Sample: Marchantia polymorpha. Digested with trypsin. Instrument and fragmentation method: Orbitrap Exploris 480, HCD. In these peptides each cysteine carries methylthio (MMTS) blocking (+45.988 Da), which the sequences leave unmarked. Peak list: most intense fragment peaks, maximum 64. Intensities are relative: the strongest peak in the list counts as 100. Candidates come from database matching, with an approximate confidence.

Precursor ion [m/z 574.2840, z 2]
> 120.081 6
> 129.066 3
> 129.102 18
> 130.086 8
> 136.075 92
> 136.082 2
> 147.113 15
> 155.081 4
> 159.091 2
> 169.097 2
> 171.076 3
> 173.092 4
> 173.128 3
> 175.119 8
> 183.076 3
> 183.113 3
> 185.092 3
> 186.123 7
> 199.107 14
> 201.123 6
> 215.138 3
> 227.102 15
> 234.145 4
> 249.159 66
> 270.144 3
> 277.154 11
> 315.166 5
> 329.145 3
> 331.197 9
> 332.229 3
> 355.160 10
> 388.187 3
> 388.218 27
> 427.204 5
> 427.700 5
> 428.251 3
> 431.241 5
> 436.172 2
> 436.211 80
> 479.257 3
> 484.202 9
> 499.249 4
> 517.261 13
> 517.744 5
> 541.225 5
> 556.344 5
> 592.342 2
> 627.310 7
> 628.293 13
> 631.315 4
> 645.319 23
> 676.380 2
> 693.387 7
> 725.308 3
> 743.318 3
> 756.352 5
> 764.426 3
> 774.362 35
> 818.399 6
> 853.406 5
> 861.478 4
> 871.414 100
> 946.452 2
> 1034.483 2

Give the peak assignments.
y1-H2O 129.102, y1-NH3 130.086, immonium Y 136.075, y1 147.113, int(GP) 155.081, int(PS) 185.092, int(PE-CO) 199.107, int(PE) 227.102, y2 234.145, a2 249.159, b2 277.154, y3 331.197, int(PEQ) 355.160, y4 388.218, y8-H2O++ 427.204, y8-NH3++ 427.700, y8++ 436.211, int(PEQE) 484.202, y5-H2O 499.249, y5 517.261, y9++ 517.744, int(PEQEG) 541.225, y6-H2O 627.310, y6-NH3 628.293, y6 645.319, b6-NH3 743.318, y7-H2O 756.352, y7 774.362, y8-H2O 853.406, y8 871.414, y9 1034.483

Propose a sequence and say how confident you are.
1. LYPEQEGPSK - 99%

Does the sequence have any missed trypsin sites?
No missed cleavages.